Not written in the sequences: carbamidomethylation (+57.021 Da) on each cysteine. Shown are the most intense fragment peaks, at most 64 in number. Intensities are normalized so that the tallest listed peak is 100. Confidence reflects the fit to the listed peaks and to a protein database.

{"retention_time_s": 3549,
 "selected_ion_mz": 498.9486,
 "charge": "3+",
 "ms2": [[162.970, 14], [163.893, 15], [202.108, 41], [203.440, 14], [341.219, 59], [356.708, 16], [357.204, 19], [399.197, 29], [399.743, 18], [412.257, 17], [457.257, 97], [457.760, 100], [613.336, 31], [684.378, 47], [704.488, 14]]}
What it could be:
1) VNNAVLTVASNAPPK [probable]
Chemical formula: C65H111N19O21
Calculated monoisotopic mass: 1493.8202 Da
Matched intensity: 34%
Cleavages seen: 5 of 14
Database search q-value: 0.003
What each peak is:
341.219: y3
684.378: y7
613.336: y6
399.197: b4
412.257: y4

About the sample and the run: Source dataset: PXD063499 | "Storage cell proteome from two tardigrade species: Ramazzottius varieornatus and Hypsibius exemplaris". Species in the dataset: Ramazzottius varieornatus and Hypsibius exemplaris. Experimental condition: material: storage cells; treatment: starved 48 h. Digest: trypsin. Acquired on Orbitrap Exploris 480 with HCD.